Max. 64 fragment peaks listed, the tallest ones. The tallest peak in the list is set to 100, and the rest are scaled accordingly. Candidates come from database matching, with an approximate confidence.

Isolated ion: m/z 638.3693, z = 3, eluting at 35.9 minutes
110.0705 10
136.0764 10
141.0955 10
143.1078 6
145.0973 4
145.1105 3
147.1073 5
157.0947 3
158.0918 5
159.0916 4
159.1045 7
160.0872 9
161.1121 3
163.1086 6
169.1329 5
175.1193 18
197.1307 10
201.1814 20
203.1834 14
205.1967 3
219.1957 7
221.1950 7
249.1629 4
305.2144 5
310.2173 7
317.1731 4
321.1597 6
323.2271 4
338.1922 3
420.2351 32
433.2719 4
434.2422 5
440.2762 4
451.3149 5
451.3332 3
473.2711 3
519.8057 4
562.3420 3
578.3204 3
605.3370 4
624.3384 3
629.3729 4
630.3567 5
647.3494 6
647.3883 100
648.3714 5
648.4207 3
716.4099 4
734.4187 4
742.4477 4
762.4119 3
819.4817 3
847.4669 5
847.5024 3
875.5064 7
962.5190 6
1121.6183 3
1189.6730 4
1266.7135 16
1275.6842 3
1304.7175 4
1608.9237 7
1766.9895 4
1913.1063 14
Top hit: [+304.2054]-DWK[+304.2054]LDPVLYR (confident)
Modifications: an iTRAQ 8-plex tag on the N-terminus and an iTRAQ 8-plex tag on K3; Calculated monoisotopic mass: 1912.1032 Da; Mass error: -8.9 ppm; Explained intensity: 49%; Protein: Golgi apparatus protein 1 (Glg1, Q61543)
Assignments:
110.0705 10 none
136.0764 10 Imm-Y
141.0955 10 none
143.1078 6 none
145.0973 4 none
145.1105 3 none
147.1073 5 none
157.0947 3 none
158.0918 5 y(1)-NH3
159.0916 4 Imm-W
159.1045 7 none
160.0872 9 none
161.1121 3 none
163.1086 6 none
169.1329 5 none
175.1193 18 y(1)
197.1307 10 none
201.1814 20 none
203.1834 14 none
205.1967 3 none
219.1957 7 none
221.1950 7 none
249.1629 4 none
305.2144 5 tag ion
310.2173 7 none
317.1731 4 none
321.1597 6 y(2)-NH3
323.2271 4 none
338.1922 3 none
420.2351 32 b(1)
433.2719 4 none
434.2422 5 y(3)-NH3
440.2762 4 none
451.3149 5 none
451.3332 3 none
473.2711 3 PVLY internal
519.8057 4 b(3)^2
562.3420 3 none
578.3204 3 a(2)
605.3370 4 none
624.3384 3 none
629.3729 4 none
630.3567 5 y(5)-NH3
647.3494 6 none
647.3883 100 y(5)
648.3714 5 none
648.4207 3 none
716.4099 4 none
734.4187 4 none
742.4477 4 none
762.4119 3 y(6)
819.4817 3 none
847.4669 5 none
847.5024 3 none
875.5064 7 y(7)
962.5190 6 none
1121.6183 3 none
1189.6730 4 none
1266.7135 16 b(5)
1275.6842 3 none
1304.7175 4 none
1608.9237 7 none
1766.9895 4 none
1913.1063 14 prec

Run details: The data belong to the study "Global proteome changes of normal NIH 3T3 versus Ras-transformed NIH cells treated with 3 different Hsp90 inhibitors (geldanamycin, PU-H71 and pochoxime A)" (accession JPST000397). Organism(s): Mus musculus. Recorded for this sample: material: cultured fibroblast cells; time: 24 h treatment; medium: DMEM with 10% fetal bovine serum; mixed in run: normal NIH-3T3 and Ras-transformed NIH-3T3 cells treated with vehicle (DMSO), geldanamycin, PU-H71 or pochoxime A. The peptides come from proteins digested with trypsin. Acquisition was done on TripleTOF 5600.